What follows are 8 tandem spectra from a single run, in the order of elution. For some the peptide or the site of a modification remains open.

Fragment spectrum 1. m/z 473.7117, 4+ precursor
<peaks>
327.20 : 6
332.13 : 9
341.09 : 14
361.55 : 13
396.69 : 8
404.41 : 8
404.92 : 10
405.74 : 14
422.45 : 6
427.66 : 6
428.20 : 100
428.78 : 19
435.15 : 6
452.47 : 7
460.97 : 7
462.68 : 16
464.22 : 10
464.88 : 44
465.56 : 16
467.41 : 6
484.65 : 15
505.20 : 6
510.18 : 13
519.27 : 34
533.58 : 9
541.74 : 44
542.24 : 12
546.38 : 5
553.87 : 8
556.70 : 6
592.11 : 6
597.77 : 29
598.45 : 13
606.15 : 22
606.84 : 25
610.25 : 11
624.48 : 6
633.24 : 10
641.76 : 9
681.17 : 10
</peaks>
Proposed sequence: EHTELAENLGDHATAHM[Oxidation] (prob. 0.95)
Annotated peaks:
<peaks>
327.20 : 6 <unknown>
332.13 : 9 <unknown>
341.09 : 14 <unknown>
361.55 : 13 <unknown>
396.69 : 8 <unknown>
404.41 : 8 <unknown>
404.92 : 10 <unknown>
405.74 : 14 <b7(2+)>
422.45 : 6 <unknown>
427.66 : 6 <unknown>
428.20 : 100 <y8(2+)>
428.78 : 19 <unknown>
435.15 : 6 <unknown>
452.47 : 7 <unknown>
460.97 : 7 <unknown>
462.68 : 16 <b8(2+)>
464.22 : 10 <unknown>
464.88 : 44 <unknown>
465.56 : 16 <unknown>
467.41 : 6 <unknown>
484.65 : 15 <y9(2+)>
505.20 : 6 <unknown>
510.18 : 13 <unknown>
519.27 : 34 <b9(2+)>
533.58 : 9 <unknown>
541.74 : 44 <y10(2+)>
542.24 : 12 <unknown>
546.38 : 5 <y5>
553.87 : 8 <unknown>
556.70 : 6 <unknown>
592.11 : 6 <unknown>
597.77 : 29 <unknown>
598.45 : 13 <unknown>
606.15 : 22 <y11(2+)>
606.84 : 25 <unknown>
610.25 : 11 <b5>
624.48 : 6 <unknown>
633.24 : 10 <unknown>
641.76 : 9 <y12(2+)>
681.17 : 10 <b6>
</peaks>

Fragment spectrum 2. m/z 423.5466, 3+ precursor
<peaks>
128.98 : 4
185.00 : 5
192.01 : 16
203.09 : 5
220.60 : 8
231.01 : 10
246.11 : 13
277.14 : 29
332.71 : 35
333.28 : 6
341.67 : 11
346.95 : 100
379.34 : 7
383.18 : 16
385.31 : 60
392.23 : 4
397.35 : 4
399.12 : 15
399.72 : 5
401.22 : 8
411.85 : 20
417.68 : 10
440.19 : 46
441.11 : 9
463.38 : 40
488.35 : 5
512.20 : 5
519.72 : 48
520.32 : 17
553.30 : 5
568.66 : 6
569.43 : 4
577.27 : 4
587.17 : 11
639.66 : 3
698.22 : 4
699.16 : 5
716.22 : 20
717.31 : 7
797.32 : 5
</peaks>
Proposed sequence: N[Deamidated]DLKDELGHAR (prob. 0.99)
Annotated peaks:
<peaks>
128.98 : 4 <unknown>
185.00 : 5 <unknown>
192.01 : 16 <y3(2+)>
203.09 : 5 <a2>
220.60 : 8 <y4(2+)>
231.01 : 10 <b2>
246.11 : 13 <y2>
277.14 : 29 <y5(2+)>
332.71 : 35 <y6-18(2+)>
333.28 : 6 <unknown>
341.67 : 11 <y6(2+)>
346.95 : 100 <y9(3+)>
379.34 : 7 <unknown>
383.18 : 16 <y3>
385.31 : 60 <y10(3+)>
392.23 : 4 <unknown>
397.35 : 4 <unknown>
399.12 : 15 <y7(2+)>
399.72 : 5 <unknown>
401.22 : 8 <unknown>
411.85 : 20 <unknown>
417.68 : 10 <parent-18(3+)>
440.19 : 46 <y4>
441.11 : 9 <y4 M+1>
463.38 : 40 <y8(2+)>
488.35 : 5 <unknown>
512.20 : 5 <b9(2+)>
519.72 : 48 <y9(2+)>
520.32 : 17 <unknown>
553.30 : 5 <y5>
568.66 : 6 <unknown>
569.43 : 4 <unknown>
577.27 : 4 <y10(2+)>
587.17 : 11 <b5>
639.66 : 3 <unknown>
698.22 : 4 <b6-18>
699.16 : 5 <unknown>
716.22 : 20 <b6>
717.31 : 7 <b6 M+1>
797.32 : 5 <y7>
</peaks>

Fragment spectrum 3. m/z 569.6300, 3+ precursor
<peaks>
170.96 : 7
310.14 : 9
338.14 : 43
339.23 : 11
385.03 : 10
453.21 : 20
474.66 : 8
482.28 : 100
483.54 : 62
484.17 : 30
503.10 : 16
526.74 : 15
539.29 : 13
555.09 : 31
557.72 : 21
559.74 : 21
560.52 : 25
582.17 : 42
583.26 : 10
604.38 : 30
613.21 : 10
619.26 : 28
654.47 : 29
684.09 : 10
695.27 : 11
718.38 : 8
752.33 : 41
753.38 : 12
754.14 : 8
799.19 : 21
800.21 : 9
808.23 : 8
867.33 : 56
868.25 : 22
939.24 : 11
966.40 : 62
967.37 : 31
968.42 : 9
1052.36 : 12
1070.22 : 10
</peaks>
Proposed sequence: EAAKDDLTIMHPLPR (prob. 0.90)
Annotated peaks:
<peaks>
170.96 : 7 <unknown>
310.14 : 9 <y5(2+)>
338.14 : 43 <unknown>
339.23 : 11 <unknown>
385.03 : 10 <y3>
453.21 : 20 <unknown>
474.66 : 8 <y8-17(2+)>
482.28 : 100 <y4>
483.54 : 62 <unknown>
484.17 : 30 <unknown>
503.10 : 16 <y13(3+)>
526.74 : 15 <y14(3+)>
539.29 : 13 <y9(2+)>
555.09 : 31 <unknown>
557.72 : 21 <unknown>
559.74 : 21 <unknown>
560.52 : 25 <unknown>
582.17 : 42 <unknown>
583.26 : 10 <unknown>
604.38 : 30 <b11-18(2+)>
613.21 : 10 <b11(2+) or b6-17>
619.26 : 28 <y5>
654.47 : 29 <y11(2+)>
684.09 : 10 <unknown>
695.27 : 11 <unknown>
718.38 : 8 <b13(2+) or y12(2+)>
752.33 : 41 <unknown>
753.38 : 12 <unknown>
754.14 : 8 <unknown>
799.19 : 21 <unknown>
800.21 : 9 <unknown>
808.23 : 8 <unknown>
867.33 : 56 <unknown>
868.25 : 22 <unknown>
939.24 : 11 <unknown>
966.40 : 62 <unknown>
967.37 : 31 <unknown>
968.42 : 9 <unknown>
1052.36 : 12 <unknown>
1070.22 : 10 <unknown>
</peaks>

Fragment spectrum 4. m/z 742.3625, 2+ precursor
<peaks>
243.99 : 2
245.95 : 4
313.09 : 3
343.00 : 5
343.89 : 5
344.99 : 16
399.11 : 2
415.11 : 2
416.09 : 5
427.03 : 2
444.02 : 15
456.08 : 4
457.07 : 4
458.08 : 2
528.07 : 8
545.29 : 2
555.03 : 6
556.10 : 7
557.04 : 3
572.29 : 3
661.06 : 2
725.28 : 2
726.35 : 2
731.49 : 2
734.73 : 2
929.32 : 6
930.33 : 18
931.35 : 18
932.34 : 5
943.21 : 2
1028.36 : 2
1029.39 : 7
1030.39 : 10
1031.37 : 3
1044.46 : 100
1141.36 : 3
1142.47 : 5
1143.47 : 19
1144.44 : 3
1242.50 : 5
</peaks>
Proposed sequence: NEVIVPDAAHGTNF (prob. 0.50)
Annotated peaks:
<peaks>
243.99 : 2 <b2>
245.95 : 4 <unknown>
313.09 : 3 <unknown>
343.00 : 5 <b3>
343.89 : 5 <unknown>
344.99 : 16 <unknown>
399.11 : 2 <unknown>
415.11 : 2 <unknown>
416.09 : 5 <unknown>
427.03 : 2 <unknown>
444.02 : 15 <unknown>
456.08 : 4 <b4>
457.07 : 4 <unknown>
458.08 : 2 <unknown>
528.07 : 8 <unknown>
545.29 : 2 <unknown>
555.03 : 6 <b5>
556.10 : 7 <unknown>
557.04 : 3 <unknown>
572.29 : 3 <unknown>
661.06 : 2 <unknown>
725.28 : 2 <unknown>
726.35 : 2 <unknown>
731.49 : 2 <unknown>
734.73 : 2 <unknown>
929.32 : 6 <y9>
930.33 : 18 <unknown>
931.35 : 18 <unknown>
932.34 : 5 <unknown>
943.21 : 2 <unknown>
1028.36 : 2 <unknown>
1029.39 : 7 <b10-17>
1030.39 : 10 <unknown>
1031.37 : 3 <unknown>
1044.46 : 100 <unknown>
1141.36 : 3 <y11>
1142.47 : 5 <unknown>
1143.47 : 19 <unknown>
1144.44 : 3 <unknown>
1242.50 : 5 <unknown>
</peaks>

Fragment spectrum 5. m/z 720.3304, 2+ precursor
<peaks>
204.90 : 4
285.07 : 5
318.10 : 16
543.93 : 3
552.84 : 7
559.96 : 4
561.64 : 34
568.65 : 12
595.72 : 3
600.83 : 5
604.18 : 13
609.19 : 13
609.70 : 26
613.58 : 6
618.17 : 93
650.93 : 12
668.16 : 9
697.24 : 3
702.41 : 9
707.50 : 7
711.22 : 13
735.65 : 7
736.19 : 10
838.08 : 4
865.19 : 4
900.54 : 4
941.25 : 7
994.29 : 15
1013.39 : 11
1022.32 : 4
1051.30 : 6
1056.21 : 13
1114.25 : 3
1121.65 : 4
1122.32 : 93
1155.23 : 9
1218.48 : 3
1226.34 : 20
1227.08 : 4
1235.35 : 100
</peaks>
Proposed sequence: NVAVDNHDEGALW (prob. 0.99)
Annotated peaks:
<peaks>
204.90 : 4 <y1>
285.07 : 5 <b3>
318.10 : 16 <y2>
543.93 : 3 <unknown>
552.84 : 7 <unknown>
559.96 : 4 <unknown>
561.64 : 34 <b11(2+)>
568.65 : 12 <unknown>
595.72 : 3 <unknown>
600.83 : 5 <unknown>
604.18 : 13 <unknown>
609.19 : 13 <b12-18(2+)>
609.70 : 26 <unknown>
613.58 : 6 <y11(2+)>
618.17 : 93 <b12(2+)>
650.93 : 12 <unknown>
668.16 : 9 <unknown>
697.24 : 3 <unknown>
702.41 : 9 <unknown>
707.50 : 7 <unknown>
711.22 : 13 <parent-18(2+)>
735.65 : 7 <unknown>
736.19 : 10 <unknown>
838.08 : 4 <unknown>
865.19 : 4 <b8>
900.54 : 4 <unknown>
941.25 : 7 <y8>
994.29 : 15 <b9>
1013.39 : 11 <unknown>
1022.32 : 4 <unknown>
1051.30 : 6 <b10>
1056.21 : 13 <y9>
1114.25 : 3 <unknown>
1121.65 : 4 <unknown>
1122.32 : 93 <b11>
1155.23 : 9 <y10>
1218.48 : 3 <b12-17>
1226.34 : 20 <y11>
1227.08 : 4 <unknown>
1235.35 : 100 <b12>
</peaks>

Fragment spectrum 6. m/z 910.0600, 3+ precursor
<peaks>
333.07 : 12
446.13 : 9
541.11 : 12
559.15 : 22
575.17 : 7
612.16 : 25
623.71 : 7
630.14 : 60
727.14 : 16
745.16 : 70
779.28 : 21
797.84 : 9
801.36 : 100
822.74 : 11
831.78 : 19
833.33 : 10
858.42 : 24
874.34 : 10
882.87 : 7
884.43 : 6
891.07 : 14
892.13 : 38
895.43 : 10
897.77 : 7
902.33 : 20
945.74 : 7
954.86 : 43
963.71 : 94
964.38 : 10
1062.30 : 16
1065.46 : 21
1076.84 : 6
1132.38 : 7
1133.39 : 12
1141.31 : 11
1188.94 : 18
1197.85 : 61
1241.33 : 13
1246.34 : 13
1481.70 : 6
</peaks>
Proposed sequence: HMGEEDYTVALGDDEYTPEEISAR selected as M+1 (prob. 0.90)
Annotated peaks:
<peaks>
333.07 : 12 <y3>
446.13 : 9 <y4>
541.11 : 12 <unknown>
559.15 : 22 <unknown>
575.17 : 7 <y5>
612.16 : 25 <unknown>
623.71 : 7 <b11(2+)>
630.14 : 60 <unknown>
727.14 : 16 <unknown>
745.16 : 70 <unknown>
779.28 : 21 <unknown>
797.84 : 9 <y14(2+)>
801.36 : 100 <y7>
822.74 : 11 <b15-18(2+)>
831.78 : 19 <b15(2+)>
833.33 : 10 <y15(2+)>
858.42 : 24 <unknown>
874.34 : 10 <y16-17(2+) or y16-18(2+)>
882.87 : 7 <y16(2+)>
884.43 : 6 <y8-18>
891.07 : 14 <unknown>
892.13 : 38 <unknown>
895.43 : 10 <unknown>
897.77 : 7 <unknown>
902.33 : 20 <y8>
945.74 : 7 <unknown>
954.86 : 43 <b17-18(2+)>
963.71 : 94 <b17(2+)>
964.38 : 10 <unknown>
1062.30 : 16 <b9>
1065.46 : 21 <y9>
1076.84 : 6 <b19(2+)>
1132.38 : 7 <b20-18(2+)>
1133.39 : 12 <b10>
1141.31 : 11 <b20(2+)>
1188.94 : 18 <b21-18(2+)>
1197.85 : 61 <b21(2+)>
1241.33 : 13 <b22(2+)>
1246.34 : 13 <b11>
1481.70 : 6 <y13>
</peaks>

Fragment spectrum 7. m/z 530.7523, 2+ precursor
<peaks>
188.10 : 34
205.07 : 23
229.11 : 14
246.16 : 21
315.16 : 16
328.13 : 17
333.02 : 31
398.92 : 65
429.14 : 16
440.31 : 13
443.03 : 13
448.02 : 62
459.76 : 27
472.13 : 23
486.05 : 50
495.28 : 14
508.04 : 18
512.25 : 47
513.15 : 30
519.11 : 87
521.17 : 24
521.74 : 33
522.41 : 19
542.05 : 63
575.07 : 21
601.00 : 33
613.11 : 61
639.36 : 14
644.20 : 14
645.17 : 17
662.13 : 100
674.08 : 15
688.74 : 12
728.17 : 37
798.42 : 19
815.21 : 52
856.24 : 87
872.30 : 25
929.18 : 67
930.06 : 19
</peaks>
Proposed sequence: GMPLSDDVNL (prob. 0.99)
Annotated peaks:
<peaks>
188.10 : 34 <unknown>
205.07 : 23 <unknown>
229.11 : 14 <unknown>
246.16 : 21 <y2>
315.16 : 16 <unknown>
328.13 : 17 <unknown>
333.02 : 31 <unknown>
398.92 : 65 <b4>
429.14 : 16 <unknown>
440.31 : 13 <unknown>
443.03 : 13 <y4-17>
448.02 : 62 <unknown>
459.76 : 27 <unknown>
472.13 : 23 <unknown>
486.05 : 50 <b5>
495.28 : 14 <unknown>
508.04 : 18 <unknown>
512.25 : 47 <unknown>
513.15 : 30 <unknown>
519.11 : 87 <unknown>
521.17 : 24 <unknown>
521.74 : 33 <parent-18(2+)>
522.41 : 19 <unknown>
542.05 : 63 <unknown>
575.07 : 21 <y5>
601.00 : 33 <b6>
613.11 : 61 <unknown>
639.36 : 14 <unknown>
644.20 : 14 <y6-18>
645.17 : 17 <y6-17>
662.13 : 100 <y6>
674.08 : 15 <unknown>
688.74 : 12 <unknown>
728.17 : 37 <unknown>
798.42 : 19 <unknown>
815.21 : 52 <b8>
856.24 : 87 <unknown>
872.30 : 25 <y8>
929.18 : 67 <b9>
930.06 : 19 <b9 M+1>
</peaks>

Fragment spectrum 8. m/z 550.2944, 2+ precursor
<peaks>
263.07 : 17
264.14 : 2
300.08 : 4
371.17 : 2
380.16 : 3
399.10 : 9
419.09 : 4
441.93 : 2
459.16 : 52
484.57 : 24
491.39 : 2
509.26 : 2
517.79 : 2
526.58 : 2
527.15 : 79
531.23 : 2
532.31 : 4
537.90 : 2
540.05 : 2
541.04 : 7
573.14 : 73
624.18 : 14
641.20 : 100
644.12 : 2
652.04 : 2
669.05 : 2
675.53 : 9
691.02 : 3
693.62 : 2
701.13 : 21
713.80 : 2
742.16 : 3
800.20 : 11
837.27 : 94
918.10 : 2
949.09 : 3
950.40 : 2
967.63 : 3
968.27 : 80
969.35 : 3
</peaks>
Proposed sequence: IGEVGANPVML (prob. 0.99)
Annotated peaks:
<peaks>
263.07 : 17 <y2>
264.14 : 2 <unknown>
300.08 : 4 <b3>
371.17 : 2 <unknown>
380.16 : 3 <unknown>
399.10 : 9 <b4>
419.09 : 4 <unknown>
441.93 : 2 <unknown>
459.16 : 52 <y4>
484.57 : 24 <unknown>
491.39 : 2 <unknown>
509.26 : 2 <b6-18>
517.79 : 2 <unknown>
526.58 : 2 <unknown>
527.15 : 79 <b6>
531.23 : 2 <unknown>
532.31 : 4 <unknown>
537.90 : 2 <unknown>
540.05 : 2 <unknown>
541.04 : 7 <unknown>
573.14 : 73 <y5>
624.18 : 14 <b7-17>
641.20 : 100 <b7>
644.12 : 2 <unknown>
652.04 : 2 <unknown>
669.05 : 2 <unknown>
675.53 : 9 <unknown>
691.02 : 3 <unknown>
693.62 : 2 <unknown>
701.13 : 21 <y7>
713.80 : 2 <unknown>
742.16 : 3 <unknown>
800.20 : 11 <y8>
837.27 : 94 <b9>
918.10 : 2 <unknown>
949.09 : 3 <unknown>
950.40 : 2 <b10-18>
967.63 : 3 <unknown>
968.27 : 80 <b10>
969.35 : 3 <unknown>
</peaks>

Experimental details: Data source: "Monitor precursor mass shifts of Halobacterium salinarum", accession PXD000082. Organisms in this study: Halobacterium salinarum and Homo sapiens. The sample: strain: NRC-1; material: gas vesicle-depleted cell lysate; medium: complex Halobacterium medium with trace metals (CM+). Protein digestion was performed with trypsin. Note that the data were acquired on LTQ Orbitrap with CID fragmentation. Fragments were measured at unit resolution, so match them within 0.5 m/z.